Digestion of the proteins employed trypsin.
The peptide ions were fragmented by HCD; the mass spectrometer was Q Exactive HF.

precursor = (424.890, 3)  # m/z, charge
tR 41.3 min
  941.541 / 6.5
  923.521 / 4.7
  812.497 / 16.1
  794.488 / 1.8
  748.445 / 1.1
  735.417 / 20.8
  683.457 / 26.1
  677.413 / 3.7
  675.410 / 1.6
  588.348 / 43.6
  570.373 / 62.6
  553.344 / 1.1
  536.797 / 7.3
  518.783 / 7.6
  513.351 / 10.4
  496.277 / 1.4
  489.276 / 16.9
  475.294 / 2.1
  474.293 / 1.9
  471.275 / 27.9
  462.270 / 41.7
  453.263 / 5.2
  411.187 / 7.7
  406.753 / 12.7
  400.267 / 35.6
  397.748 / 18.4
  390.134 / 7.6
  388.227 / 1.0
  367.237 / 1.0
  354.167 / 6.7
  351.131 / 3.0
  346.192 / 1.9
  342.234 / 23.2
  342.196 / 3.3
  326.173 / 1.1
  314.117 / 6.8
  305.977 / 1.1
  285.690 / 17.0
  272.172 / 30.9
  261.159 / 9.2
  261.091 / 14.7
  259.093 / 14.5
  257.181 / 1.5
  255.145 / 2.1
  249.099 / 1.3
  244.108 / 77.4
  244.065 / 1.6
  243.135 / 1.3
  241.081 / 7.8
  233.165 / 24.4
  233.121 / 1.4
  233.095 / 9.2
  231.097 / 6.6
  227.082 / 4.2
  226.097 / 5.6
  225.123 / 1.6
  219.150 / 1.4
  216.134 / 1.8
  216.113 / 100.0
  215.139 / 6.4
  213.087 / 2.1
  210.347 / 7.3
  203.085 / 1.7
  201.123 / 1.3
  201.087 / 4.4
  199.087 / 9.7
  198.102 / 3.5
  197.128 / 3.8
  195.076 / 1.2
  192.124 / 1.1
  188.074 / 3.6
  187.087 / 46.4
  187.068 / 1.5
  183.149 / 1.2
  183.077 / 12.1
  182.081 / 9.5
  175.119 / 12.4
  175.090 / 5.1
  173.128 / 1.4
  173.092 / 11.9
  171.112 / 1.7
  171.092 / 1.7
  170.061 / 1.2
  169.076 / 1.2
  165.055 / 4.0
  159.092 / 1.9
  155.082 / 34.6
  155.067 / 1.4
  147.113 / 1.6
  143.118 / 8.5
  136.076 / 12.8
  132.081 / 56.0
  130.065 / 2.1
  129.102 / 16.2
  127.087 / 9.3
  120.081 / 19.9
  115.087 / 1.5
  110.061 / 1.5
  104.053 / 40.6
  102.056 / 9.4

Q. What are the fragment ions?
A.
- 175.119: y1 +R
- 272.172: y2 +P
- 400.267: y3 +K
- 513.351: y4 +I
- 257.181: y4++
- 570.373: y5 +G
- 285.690: y5++
- 683.457: y6 +L
- 342.234: y6++
- 812.497: y7 +E
- 406.753: y7++
- 941.541: y8 +E
- 471.275: y8++
- 536.797: y9++ +M
- 201.087: b2 +EA
- 255.145: y2-NH3
- 192.124: y3-NH3++
- 553.344: y5-NH3
- 794.488: y7-H2O
- 397.748: y7-H2O++
- 462.270: y8-H2O++
- 183.077: b2-H2O
- 314.117: b3-H2O
- 102.056: a1
- 173.092: a2
- 390.134: int. MEE
- 104.053: immonium M

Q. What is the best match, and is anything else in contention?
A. EAMEELGIKPR, 99%

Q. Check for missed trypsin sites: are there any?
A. No site was missed.

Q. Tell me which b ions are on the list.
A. b2.

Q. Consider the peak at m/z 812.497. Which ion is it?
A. Ion: y7. m/z: 812.497. Corresponds to the last 7 residues (ELGIKPR), charge 1+.